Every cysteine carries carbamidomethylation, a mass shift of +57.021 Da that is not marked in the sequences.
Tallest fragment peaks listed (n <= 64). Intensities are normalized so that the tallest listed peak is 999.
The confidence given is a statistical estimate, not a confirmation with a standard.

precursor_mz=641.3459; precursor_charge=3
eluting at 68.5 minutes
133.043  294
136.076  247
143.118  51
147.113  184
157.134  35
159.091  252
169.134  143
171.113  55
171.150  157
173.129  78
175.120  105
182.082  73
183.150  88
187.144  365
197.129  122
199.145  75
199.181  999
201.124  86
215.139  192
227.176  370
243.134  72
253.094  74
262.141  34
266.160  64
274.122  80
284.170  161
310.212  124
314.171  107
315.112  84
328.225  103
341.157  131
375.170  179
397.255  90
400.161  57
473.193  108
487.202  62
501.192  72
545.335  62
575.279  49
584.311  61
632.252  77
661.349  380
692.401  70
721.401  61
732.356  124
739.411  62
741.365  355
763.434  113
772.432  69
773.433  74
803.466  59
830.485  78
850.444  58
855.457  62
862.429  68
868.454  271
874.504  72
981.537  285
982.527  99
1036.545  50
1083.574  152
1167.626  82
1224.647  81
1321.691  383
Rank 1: LITICPGWIES(fo)NILHK [fairly confident, 85%]
Formula: C88H140N22O24S | Calculated monoisotopic mass: 1921.0132 Da | Error: +1.4 ppm | Share of listed intensity explained: 67% | Cleavages seen: 12 of 15 | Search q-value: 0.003 | Taxon: Psylliodes chrysocephalus | Measured neutral mass: 1921.016 Da
Ion assignments:
mz,ion
199.181,a2
1321.691,y11
661.349,y11++
227.176,b2
187.144,int(IT-CO)
741.365,y12++
133.043,imm. C(cam)
981.537,y8
868.454,y7
159.091,imm. W
215.139,int(IT)
147.113,y1
375.170,int(TIC)
284.170,y2
310.212,b3-H2O
732.356,y12-H2O++
197.129,int(IT-H2O)
328.225,b3
397.255,y3
315.112,int(CPG)
1167.626,y9
1224.647,y10
274.122,int(IC)
501.192,int(CPGW)
243.134,int(IE)
266.160,y2-H2O
739.411,y6
584.311,y9++
721.401,y6-H2O
850.444,y7-H2O

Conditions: The analysed material came from Psylliodes chrysocephalus. Conditions of this sample: material: whole body, adult females (pool of 4). Digestion of the proteins employed trypsin. Acquisition: HCD on Q Exactive.